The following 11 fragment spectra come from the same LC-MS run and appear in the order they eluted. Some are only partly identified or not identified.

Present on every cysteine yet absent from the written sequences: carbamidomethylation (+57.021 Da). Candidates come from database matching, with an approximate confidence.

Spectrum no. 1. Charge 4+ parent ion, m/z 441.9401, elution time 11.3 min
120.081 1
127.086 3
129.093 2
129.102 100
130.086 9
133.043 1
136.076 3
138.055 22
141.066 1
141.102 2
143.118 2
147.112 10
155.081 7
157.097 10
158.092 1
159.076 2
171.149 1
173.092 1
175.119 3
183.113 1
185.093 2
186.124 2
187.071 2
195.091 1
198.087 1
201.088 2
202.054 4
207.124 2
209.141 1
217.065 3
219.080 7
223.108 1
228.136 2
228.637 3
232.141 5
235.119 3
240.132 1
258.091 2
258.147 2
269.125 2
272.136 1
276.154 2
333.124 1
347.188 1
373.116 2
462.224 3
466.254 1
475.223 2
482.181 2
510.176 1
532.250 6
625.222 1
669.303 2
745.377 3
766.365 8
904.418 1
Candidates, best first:
1. GVAM(ox)NPCDHPHGGGEGR at M+1 [very high, 98%]
Bond coverage: 8 of 16
Order taken from the database: G1-V2, M4-H9, G13-E15
Peak identities:
m/z 129.102: a(2)
m/z 133.043: Imm-C(cam)
m/z 157.097: b(2)
m/z 158.092: y(1)-NH3
m/z 159.076: internal GE-CO
m/z 175.119: y(1)
m/z 187.071: internal GE
m/z 207.124: internal HP-CO
m/z 219.080: internal AM(ox)
m/z 228.136: b(3)
m/z 232.141: y(2)
m/z 235.119: internal HP
m/z 258.091: internal PC
m/z 333.124: internal AM(ox)N
m/z 373.116: internal PCD
m/z 475.223: y(5)
m/z 510.176: internal PCDH
m/z 532.250: y(6)
m/z 669.303: y(7)
m/z 766.365: y(8)

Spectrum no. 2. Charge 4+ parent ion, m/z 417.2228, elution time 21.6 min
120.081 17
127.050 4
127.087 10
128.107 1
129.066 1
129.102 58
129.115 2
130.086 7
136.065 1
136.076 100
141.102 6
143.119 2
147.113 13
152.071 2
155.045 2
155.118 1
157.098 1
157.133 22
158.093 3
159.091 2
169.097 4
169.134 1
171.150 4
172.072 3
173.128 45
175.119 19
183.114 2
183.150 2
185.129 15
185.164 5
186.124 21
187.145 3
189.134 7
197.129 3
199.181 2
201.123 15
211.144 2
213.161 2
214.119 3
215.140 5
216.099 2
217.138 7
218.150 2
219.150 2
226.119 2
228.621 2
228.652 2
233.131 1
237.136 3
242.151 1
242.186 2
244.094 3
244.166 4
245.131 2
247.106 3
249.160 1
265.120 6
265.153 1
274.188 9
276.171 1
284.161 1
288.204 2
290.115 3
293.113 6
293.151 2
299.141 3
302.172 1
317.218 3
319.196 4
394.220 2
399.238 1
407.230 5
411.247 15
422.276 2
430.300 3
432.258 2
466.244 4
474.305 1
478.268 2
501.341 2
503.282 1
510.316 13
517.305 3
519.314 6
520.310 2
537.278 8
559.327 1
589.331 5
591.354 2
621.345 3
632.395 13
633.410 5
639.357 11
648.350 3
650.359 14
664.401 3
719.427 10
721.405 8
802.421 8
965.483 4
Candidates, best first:
1. NVLKNEYYEVHVR at M+3 [very high, 99%]
Bond coverage: 8 of 12
Order taken from the database: N1-V2, L3-E6
Peak identities:
m/z 129.115: Imm-R
m/z 136.076: Imm-Y
m/z 158.093: y(1)-NH3
m/z 175.119: y(1)
m/z 186.124: a(2)
m/z 214.119: b(2)
m/z 219.150: b(4)-H2O++
m/z 274.188: y(2)
m/z 276.171: b(5)-H2O++
m/z 394.220: y(3)-NH3
m/z 411.247: y(3)
m/z 510.316: y(4)
m/z 621.345: y(5)-H2O
m/z 639.357: y(5)
m/z 802.421: y(6)
m/z 965.483: y(7)

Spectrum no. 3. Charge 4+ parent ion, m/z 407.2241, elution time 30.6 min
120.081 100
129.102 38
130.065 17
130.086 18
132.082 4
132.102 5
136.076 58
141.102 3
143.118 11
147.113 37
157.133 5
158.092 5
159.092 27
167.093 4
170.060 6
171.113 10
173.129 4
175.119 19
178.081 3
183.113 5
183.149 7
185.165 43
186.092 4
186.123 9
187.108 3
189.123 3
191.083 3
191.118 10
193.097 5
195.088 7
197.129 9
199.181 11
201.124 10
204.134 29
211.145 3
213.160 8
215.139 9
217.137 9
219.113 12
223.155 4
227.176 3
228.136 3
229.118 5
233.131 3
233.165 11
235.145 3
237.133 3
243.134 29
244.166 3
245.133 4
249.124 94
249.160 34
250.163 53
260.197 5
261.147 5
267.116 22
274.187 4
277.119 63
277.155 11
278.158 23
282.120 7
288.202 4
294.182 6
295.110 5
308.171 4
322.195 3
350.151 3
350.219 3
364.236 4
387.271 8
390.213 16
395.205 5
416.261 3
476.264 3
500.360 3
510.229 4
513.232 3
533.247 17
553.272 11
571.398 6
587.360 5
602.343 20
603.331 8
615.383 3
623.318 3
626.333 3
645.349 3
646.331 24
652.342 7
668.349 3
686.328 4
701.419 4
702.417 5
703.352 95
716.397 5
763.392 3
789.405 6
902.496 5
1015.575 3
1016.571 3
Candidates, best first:
1. VLDSGHLIHVYWGK at M+2 [very high, 99%]
Bond coverage: 9 of 13
Order taken from the database: V1-L2, D3-H6
Peak identities:
m/z 129.102: y(1)-H2O
m/z 130.086: y(1)-NH3
m/z 136.076: Imm-Y
m/z 147.113: y(1)
m/z 159.092: Imm-W
m/z 185.165: a(2)
m/z 186.123: y(2)-H2O
m/z 187.108: y(2)-NH3
m/z 204.134: y(2)
m/z 213.160: b(2)
m/z 282.120: internal SGH
m/z 308.171: internal GHL
m/z 350.219: internal IHV
m/z 364.236: internal HLI
m/z 390.213: y(3)
m/z 395.205: y(6)++
m/z 553.272: y(4)
m/z 652.342: y(5)
m/z 789.405: y(6)
m/z 902.496: y(7)
m/z 1015.575: y(8)
m/z 1016.571: y(8) iso1

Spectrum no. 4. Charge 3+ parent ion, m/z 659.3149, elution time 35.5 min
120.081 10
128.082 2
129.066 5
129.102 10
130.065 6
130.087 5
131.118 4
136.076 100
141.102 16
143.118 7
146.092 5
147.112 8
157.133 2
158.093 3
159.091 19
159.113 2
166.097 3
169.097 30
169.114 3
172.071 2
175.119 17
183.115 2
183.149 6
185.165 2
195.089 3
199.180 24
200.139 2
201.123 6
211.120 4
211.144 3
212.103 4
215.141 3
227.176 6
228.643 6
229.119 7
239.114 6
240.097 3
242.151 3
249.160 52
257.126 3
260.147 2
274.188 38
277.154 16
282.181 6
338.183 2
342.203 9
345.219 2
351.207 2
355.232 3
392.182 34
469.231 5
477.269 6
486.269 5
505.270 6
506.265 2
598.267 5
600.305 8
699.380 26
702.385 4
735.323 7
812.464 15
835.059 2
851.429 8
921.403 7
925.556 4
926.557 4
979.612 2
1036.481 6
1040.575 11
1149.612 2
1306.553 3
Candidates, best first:
1. LLQQWGNVDWHEMYR at M+1 [very high, 98%]
Bond coverage: 9 of 14
Order taken from the database: Q4-W5, G6-D9
Peak identities:
m/z 136.076: Imm-Y
m/z 158.093: y(1)-NH3
m/z 159.091: Imm-W
m/z 175.119: y(1)
m/z 199.180: a(2)
m/z 227.176: b(2)
m/z 338.183: y(2)
m/z 355.232: b(3)
m/z 469.231: y(3)
m/z 598.267: y(4)
m/z 735.323: y(5)
m/z 921.403: y(6)
m/z 1306.553: y(10)

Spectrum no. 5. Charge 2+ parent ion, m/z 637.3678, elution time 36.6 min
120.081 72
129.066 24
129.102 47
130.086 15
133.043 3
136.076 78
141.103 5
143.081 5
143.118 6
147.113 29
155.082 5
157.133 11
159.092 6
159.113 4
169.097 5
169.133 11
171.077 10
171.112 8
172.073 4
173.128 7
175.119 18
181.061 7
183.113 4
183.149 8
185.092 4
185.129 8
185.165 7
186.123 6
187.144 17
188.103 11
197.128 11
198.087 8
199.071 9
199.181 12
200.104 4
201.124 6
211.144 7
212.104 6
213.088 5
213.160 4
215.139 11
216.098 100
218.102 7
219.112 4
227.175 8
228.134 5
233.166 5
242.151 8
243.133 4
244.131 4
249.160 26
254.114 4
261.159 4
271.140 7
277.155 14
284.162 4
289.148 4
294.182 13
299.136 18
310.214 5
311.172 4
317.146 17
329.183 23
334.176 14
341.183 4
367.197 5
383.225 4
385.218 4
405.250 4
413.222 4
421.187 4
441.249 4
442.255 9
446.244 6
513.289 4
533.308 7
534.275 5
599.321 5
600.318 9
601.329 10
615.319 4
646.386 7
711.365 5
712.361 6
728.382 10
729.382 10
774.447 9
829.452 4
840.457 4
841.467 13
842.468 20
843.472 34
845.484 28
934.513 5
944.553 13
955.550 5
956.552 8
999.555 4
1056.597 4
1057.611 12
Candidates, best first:
1. TNLVAQLTASVR at M+1 [very high, 99%]
Bond coverage: 8 of 11
Order taken from the database: T1-N2, T8-S10
Peak identities:
m/z 175.119: y(1)
m/z 188.103: a(2)
m/z 198.087: b(2)-H2O
m/z 199.071: b(2)-NH3
m/z 216.098: b(2)
m/z 311.172: b(3)-H2O
m/z 329.183: b(3)
m/z 533.308: y(5)
m/z 646.386: y(6)
m/z 774.447: y(7)
m/z 845.484: y(8)
m/z 944.553: y(9)
m/z 999.555: b(10)

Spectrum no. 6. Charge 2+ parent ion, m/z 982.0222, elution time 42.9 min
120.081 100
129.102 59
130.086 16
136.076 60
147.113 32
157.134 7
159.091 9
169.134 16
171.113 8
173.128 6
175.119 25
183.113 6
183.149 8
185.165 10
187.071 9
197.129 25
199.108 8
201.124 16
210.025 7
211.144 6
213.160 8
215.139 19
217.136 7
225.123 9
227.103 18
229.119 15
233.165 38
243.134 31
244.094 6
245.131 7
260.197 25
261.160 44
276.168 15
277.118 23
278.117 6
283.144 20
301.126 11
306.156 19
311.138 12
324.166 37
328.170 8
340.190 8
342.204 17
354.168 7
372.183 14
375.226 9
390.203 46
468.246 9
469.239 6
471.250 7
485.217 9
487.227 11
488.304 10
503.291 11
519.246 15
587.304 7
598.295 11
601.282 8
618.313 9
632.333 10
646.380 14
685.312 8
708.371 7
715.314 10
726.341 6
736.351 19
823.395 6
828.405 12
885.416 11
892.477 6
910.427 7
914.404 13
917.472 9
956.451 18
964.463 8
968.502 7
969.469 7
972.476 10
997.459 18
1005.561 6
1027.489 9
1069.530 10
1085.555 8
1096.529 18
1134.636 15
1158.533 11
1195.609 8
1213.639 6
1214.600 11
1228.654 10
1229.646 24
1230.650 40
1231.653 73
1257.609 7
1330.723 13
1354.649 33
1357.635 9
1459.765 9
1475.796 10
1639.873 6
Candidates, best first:
1. SVHYNNIGTVEFLLDLK at M+1 [very high, 99%]
Bond coverage: 12 of 16
Order taken from the database: S1-H3, T9-V10, F12-L13
Peak identities:
m/z 120.081: Imm-F
m/z 129.102: y(1)-H2O
m/z 130.086: y(1)-NH3
m/z 136.076: Imm-Y
m/z 147.113: y(1)
m/z 260.197: y(2)
m/z 306.156: b(3)-H2O
m/z 324.166: b(3)
m/z 342.204: internal LLD
m/z 375.226: y(3)
m/z 390.203: internal EFL
m/z 485.217: b(9)-NH3++
m/z 487.227: b(4)
m/z 488.304: y(4)
m/z 601.282: b(5)
m/z 715.314: b(6)
m/z 828.405: b(7)
m/z 885.416: b(8)
m/z 1085.555: b(10)
m/z 1134.636: y(10)
m/z 1214.600: b(11)
m/z 1475.796: y(13)

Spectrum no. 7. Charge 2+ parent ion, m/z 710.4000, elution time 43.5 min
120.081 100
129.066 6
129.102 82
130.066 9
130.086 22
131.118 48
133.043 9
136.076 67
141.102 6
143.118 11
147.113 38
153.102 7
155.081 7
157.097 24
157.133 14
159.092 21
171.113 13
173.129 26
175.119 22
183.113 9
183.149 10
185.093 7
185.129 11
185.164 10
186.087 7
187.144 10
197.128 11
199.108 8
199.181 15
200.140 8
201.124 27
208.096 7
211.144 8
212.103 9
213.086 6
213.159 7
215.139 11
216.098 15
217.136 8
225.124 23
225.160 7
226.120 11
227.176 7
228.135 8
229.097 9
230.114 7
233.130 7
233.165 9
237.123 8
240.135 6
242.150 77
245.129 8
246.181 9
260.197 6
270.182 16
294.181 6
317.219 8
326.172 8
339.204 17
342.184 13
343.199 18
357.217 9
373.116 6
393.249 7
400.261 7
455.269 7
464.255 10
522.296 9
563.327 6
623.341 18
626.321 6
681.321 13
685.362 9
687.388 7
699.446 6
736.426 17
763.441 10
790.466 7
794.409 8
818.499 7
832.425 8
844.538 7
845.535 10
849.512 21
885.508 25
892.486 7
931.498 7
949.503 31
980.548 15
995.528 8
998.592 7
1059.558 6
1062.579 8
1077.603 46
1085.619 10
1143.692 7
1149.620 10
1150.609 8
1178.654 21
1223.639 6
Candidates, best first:
1. GVLSLGESLVM(ox)GLK at M+1 [very high, 99%]
Bond coverage: 11 of 13
Order taken from the database: G1-V2, S8-L9
Peak identities:
m/z 129.102: a(2)
m/z 130.086: y(1)-NH3
m/z 147.113: y(1)
m/z 157.097: b(2)
m/z 260.197: y(2)
m/z 270.182: b(3)
m/z 317.219: y(3)
m/z 339.204: b(4)-H2O
m/z 357.217: b(4)
m/z 464.255: y(4)
m/z 563.327: y(5)
m/z 623.341: y(12)-NH3++
m/z 699.446: y(7)-CH4SO
m/z 763.441: y(7)
m/z 885.508: y(9)-CH4SO
m/z 892.486: y(8)
m/z 931.498: y(9)-H2O
m/z 949.503: y(9)
m/z 998.592: y(10)-CH4SO
m/z 1062.579: y(10)
m/z 1085.619: y(11)-CH4SO
m/z 1149.620: y(11)

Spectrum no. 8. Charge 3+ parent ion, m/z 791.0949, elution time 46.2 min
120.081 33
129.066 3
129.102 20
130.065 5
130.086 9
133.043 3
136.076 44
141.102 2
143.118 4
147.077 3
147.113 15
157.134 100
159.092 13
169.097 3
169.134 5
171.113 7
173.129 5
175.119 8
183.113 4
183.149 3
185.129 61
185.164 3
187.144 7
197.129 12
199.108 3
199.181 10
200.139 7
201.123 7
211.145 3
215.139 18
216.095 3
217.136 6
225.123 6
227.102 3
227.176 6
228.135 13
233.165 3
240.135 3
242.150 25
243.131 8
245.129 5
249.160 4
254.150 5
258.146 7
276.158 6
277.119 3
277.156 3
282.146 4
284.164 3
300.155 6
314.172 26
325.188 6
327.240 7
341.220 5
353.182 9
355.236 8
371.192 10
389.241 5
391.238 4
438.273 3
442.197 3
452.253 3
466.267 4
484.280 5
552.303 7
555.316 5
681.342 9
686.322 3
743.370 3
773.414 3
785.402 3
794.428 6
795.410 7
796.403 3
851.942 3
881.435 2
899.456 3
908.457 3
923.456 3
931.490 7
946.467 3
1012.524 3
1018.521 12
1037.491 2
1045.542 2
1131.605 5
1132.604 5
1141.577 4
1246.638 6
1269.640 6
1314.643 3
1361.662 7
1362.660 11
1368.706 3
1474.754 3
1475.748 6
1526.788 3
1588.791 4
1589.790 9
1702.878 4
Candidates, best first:
1. AIELGAIINLDDISHIEYLEK at M+2 [high, 95%]
Bond coverage: 17 of 20
Order taken from the database: A1-I2, L4-G5
Peak identities:
m/z 129.066: internal GA
m/z 129.102: y(1)-H2O
m/z 130.086: y(1)-NH3
m/z 136.076: Imm-Y
m/z 143.118: internal LG-CO
m/z 147.113: y(1)
m/z 157.134: a(2)
m/z 171.113: internal LG
m/z 173.129: internal IS-CO
m/z 183.113: internal IS-H2O
m/z 185.129: b(2)
m/z 199.181: internal II-CO
m/z 200.139: internal IN-CO
m/z 201.123: internal IS
m/z 227.176: internal II
m/z 228.135: internal IN
m/z 242.150: internal LGA
m/z 249.160: internal YL-CO
m/z 258.146: y(2)-H2O
m/z 276.158: y(2)
m/z 277.156: internal YL
m/z 282.146: internal ELG-H2O
m/z 300.155: internal ELG
m/z 314.172: b(3)
m/z 341.220: internal IIN
m/z 355.236: internal LGAI
m/z 371.192: internal ELGA
m/z 389.241: y(3)
m/z 466.267: b(5)-H2O
m/z 484.280: b(5)
m/z 552.303: y(4)
m/z 555.316: b(6)
m/z 681.342: y(5)
m/z 794.428: y(6)
m/z 899.456: y(15)-NH3++
m/z 931.490: y(7)
m/z 1018.521: y(8)
m/z 1131.605: y(9)
m/z 1132.604: y(9) iso1
m/z 1246.638: y(10)
m/z 1361.662: y(11)
m/z 1362.660: y(11) iso1
m/z 1474.754: y(12)
m/z 1475.748: y(12) iso1
m/z 1588.791: y(13)
m/z 1589.790: y(13) iso1

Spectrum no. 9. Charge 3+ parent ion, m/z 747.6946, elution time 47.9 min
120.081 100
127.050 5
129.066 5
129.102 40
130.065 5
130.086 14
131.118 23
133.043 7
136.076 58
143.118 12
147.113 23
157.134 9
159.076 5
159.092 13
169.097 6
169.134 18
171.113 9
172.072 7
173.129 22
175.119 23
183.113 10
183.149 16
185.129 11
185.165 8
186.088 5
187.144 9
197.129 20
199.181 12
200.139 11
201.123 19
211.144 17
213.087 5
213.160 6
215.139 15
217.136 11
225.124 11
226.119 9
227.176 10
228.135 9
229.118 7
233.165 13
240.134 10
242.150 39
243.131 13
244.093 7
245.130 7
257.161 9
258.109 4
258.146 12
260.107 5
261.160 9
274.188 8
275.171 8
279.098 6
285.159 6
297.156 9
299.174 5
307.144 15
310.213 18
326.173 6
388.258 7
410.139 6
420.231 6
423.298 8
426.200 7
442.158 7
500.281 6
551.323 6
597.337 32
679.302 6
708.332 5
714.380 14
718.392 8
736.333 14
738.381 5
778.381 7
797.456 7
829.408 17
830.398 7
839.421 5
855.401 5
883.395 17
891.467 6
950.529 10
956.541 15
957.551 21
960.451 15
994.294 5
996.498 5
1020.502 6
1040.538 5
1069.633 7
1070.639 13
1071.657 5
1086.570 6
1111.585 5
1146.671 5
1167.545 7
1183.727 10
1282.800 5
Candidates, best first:
1. FPAQEYFIGNLMDYYIQK at M+1 [very high, 98%]
Bond coverage: 12 of 17
Order taken from the database: F1-P2, A3-Y6, G9-N10
Peak identities:
m/z 120.081: Imm-F
m/z 129.102: y(1)-H2O
m/z 130.086: y(1)-NH3
m/z 136.076: Imm-Y
m/z 147.113: y(1)
m/z 217.136: a(2)
m/z 245.130: b(2)
m/z 257.161: y(2)-H2O
m/z 258.146: y(2)-NH3
m/z 275.171: y(2)
m/z 297.156: internal PAQ
m/z 388.258: y(3)
m/z 410.139: internal MDY
m/z 426.200: internal PAQE
m/z 442.158: internal DYY
m/z 551.323: y(4)
m/z 708.332: a(6)
m/z 714.380: y(5)
m/z 736.333: b(6)
m/z 829.408: y(6)
m/z 855.401: a(7)
m/z 883.395: b(7)
m/z 960.451: y(7)
m/z 996.498: b(8)
m/z 1167.545: b(10)

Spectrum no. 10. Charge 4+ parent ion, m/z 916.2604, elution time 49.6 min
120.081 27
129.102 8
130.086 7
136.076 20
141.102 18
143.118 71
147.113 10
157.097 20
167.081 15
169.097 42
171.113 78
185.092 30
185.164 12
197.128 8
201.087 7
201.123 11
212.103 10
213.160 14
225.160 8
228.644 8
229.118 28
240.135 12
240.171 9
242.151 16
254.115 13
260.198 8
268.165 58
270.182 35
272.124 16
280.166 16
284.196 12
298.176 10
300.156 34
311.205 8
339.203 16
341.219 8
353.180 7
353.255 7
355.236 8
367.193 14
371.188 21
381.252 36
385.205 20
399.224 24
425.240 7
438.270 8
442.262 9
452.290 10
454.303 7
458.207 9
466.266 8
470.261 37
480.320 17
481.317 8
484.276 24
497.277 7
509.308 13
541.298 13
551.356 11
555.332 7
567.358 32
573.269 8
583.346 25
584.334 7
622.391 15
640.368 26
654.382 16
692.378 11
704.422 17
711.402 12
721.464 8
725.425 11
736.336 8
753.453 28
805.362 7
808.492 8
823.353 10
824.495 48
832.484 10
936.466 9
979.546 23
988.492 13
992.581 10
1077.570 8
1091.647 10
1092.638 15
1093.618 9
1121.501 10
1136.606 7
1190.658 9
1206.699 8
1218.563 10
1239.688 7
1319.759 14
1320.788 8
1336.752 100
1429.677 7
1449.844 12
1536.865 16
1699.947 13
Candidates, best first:
1. INLIAPPRYVMTTTTLERTEGLSVLNQAM(ox)AVIK at M+2 [very low, 20%]
2. INLIAPPRYVM(ox)TTTTLERTEGLSVLNQAMAVIK at M+2 [very low, 15%]
These differ only in where the modification sits.
Peak identities for the first candidate:
m/z 129.102: y(1)-H2O
m/z 130.086: y(1)-NH3
m/z 136.076: Imm-Y
m/z 147.113: y(1)
m/z 260.198: y(2)
m/z 341.219: b(3)
m/z 454.303: b(4)
m/z 622.391: b(6)
m/z 1077.570: b(29)+++

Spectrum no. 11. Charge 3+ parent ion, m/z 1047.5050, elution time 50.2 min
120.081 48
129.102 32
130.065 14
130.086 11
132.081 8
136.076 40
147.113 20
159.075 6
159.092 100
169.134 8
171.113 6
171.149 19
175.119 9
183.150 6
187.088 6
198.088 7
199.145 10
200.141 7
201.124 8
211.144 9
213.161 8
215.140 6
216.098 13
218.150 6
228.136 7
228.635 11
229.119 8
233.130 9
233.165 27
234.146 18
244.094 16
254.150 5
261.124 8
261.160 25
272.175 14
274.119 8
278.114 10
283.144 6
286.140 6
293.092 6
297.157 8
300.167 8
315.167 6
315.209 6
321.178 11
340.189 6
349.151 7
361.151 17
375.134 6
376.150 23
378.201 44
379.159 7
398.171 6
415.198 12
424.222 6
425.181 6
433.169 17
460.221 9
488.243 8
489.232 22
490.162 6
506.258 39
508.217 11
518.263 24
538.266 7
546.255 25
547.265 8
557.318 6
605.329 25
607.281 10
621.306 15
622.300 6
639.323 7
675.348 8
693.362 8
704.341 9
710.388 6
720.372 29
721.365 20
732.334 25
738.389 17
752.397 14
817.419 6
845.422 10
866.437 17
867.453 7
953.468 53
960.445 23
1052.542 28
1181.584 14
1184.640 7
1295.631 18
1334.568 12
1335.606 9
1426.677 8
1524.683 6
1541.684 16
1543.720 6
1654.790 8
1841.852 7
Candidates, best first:
1. LFYNTVPYDGIW(ox)IDMNEVSNFVQGSSK at M+1 [moderate, 65%]
2. LFYNTVPYDGIWIDM(ox)NEVSNFVQGSSK at M+1 [very low, 15%]
3. LFYNTVP(ox)YDGIWIDMNEVSNFVQGSSK at M+1 [very low, 5%]
These differ only in where the modification sits.
Taxon: Gallus gallus
Peak identities for the first candidate:
m/z 120.081: Imm-F
m/z 129.102: y(1)-H2O
m/z 130.086: y(1)-NH3
m/z 136.076: Imm-Y
m/z 147.113: y(1)
m/z 159.092: Imm-W
m/z 171.113: internal GI
m/z 198.088: internal NT-H2O
m/z 200.141: internal VQ-CO
m/z 201.124: internal TV
m/z 216.098: internal NT
m/z 228.136: internal VQ
m/z 229.119: internal ID
m/z 233.130: internal PY-CO
m/z 233.165: a(2)
m/z 234.146: y(2)
m/z 244.094: internal NE
m/z 261.124: internal PY
m/z 261.160: b(2)
m/z 278.114: internal YN
m/z 286.140: internal DGI
m/z 297.157: internal NTV-H2O
m/z 315.167: internal NTV
m/z 321.178: y(3)
m/z 349.151: internal SNF
m/z 375.134: internal MNE
m/z 376.150: internal PYD
m/z 378.201: y(4)
m/z 424.222: b(3)
m/z 425.181: internal FYN
m/z 488.243: y(5)-H2O
m/z 489.232: y(5)-NH3
m/z 490.162: internal DMNE
m/z 506.258: y(5)
m/z 518.263: y(10)-NH3++
m/z 538.266: b(4)
m/z 546.255: internal PYDGI
m/z 605.329: y(6)
m/z 621.306: b(5)-H2O
m/z 622.300: b(5)-NH3
m/z 639.323: b(5)
m/z 710.388: a(6)
m/z 720.372: b(6)-H2O
m/z 721.365: b(6)-NH3
m/z 738.389: b(6)
m/z 752.397: y(7)
m/z 817.419: b(7)-H2O
m/z 866.437: y(8)
m/z 953.468: y(9)
m/z 960.445: y(25)+++
m/z 1052.542: y(10)
m/z 1181.584: y(11)
m/z 1295.631: y(12)
m/z 1426.677: y(13)
m/z 1524.683: y(14)-NH3
m/z 1541.684: y(14)
m/z 1654.790: y(15)

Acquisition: Digested with trypsin. Acquired on Q Exactive HF with HCD.